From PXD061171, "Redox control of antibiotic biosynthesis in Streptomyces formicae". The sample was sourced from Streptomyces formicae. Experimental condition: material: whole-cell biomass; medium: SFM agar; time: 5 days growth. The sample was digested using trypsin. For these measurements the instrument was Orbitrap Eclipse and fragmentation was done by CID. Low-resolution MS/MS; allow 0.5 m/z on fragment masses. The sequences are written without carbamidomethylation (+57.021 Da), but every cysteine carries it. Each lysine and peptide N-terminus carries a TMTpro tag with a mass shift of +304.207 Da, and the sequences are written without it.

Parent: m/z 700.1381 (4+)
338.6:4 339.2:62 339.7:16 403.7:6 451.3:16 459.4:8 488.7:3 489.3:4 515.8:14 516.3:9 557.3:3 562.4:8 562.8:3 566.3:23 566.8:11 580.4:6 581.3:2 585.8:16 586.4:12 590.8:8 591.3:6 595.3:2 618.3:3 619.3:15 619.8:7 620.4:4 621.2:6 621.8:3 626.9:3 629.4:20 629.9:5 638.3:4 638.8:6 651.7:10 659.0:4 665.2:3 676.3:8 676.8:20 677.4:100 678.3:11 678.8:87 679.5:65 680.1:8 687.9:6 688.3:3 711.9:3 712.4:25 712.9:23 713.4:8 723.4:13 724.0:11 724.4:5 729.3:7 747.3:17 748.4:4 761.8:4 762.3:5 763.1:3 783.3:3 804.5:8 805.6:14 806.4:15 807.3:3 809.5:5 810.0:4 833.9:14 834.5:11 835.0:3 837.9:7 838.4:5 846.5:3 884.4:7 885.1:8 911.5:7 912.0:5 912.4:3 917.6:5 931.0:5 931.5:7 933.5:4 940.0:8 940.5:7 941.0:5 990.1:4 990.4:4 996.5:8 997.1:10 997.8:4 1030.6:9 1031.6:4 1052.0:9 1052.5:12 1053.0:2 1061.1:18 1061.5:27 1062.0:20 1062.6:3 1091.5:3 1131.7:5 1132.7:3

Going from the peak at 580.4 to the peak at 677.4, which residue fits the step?
For a gap of 97.0, the match is proline (P), with residue mass 97.1.

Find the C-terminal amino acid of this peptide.
K = lysine.

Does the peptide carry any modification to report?
None to report.

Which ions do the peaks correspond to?
451.3 (y1 +K), 580.4 (y2 +E), 677.4 (y3 +P), 339.2 (y3(2+)), 806.4 (y4 +E), 619.3 (y9(2+)), 676.8 (y10(2+) +D), 712.4 (y11(2+) +A), 805.6 (y13(2+) +SV), 833.9 (y14(2+) +G), 1062.0 (y18(2+)), 489.3 (b2 +LA), 804.5 (b4 +WE), 917.6 (b5 +L), 1030.6 (b6 +L), 1131.7 (b7 +T), 723.4 (b11(2+)), 996.5 (b17(2+)), 1061.1 (b18(2+) +E), 678.8 (b10-H2O(2+)), 1052.0 (b18-H2O(2+)), 562.4 (y2-H2O or y7(2+)), 581.3 (y2 iso1), 678.3 (y3 iso1), 807.3 (y4 iso1), 1031.6 (b6 iso1), 1132.7 (b7 iso1)

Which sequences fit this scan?
1. LAWELLTGSVADGGFGLEPEK [firm, 99%]

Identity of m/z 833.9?
m/z 833.9 is y14(2+): the last 14 residues (GSVADGGFGLEPEK), charge 2+.

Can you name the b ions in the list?
b2, b4, b5, b6, b7, b11, b17 and b18.